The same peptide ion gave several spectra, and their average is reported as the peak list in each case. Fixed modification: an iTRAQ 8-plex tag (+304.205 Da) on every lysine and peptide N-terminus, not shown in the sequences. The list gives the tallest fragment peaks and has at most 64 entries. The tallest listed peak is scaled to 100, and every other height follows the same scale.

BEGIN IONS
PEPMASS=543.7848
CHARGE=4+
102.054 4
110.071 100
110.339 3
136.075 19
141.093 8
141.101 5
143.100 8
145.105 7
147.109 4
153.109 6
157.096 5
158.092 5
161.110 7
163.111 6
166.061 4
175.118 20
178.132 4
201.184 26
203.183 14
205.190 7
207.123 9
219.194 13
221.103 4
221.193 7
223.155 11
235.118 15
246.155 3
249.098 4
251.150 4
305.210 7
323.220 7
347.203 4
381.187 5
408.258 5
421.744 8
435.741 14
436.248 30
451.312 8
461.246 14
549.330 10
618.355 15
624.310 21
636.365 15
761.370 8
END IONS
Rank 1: MLSPHILGEEHYNTAR 99%
Mods: only the fixed ones
Elemental formula: C88[13C]7H150N27[15N]O28S
Theoretical neutral mass: 2171.1100 Da
Order taken from the database: P4-H5, I6-E10
Annotation: y1 (175.118), y2 (246.155), y3 (347.203), y4 (461.246), y5 (624.310), y6 (761.370), y6 2+ (381.187), b1 (436.248), b2 (549.330), b3 (636.365), b5 2+ (435.741), y1-NH3 (158.092), b3-H2O (618.355), a1 (408.258), internal-PH-CO (207.123), internal-HI-CO (223.155), internal-PH (235.118), internal-HI (251.150), imm E (102.054), imm H (110.071), imm Y (136.075), intact tag (305.210)

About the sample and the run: The sample derives from Arabidopsis thaliana. Dissociation method: HCD.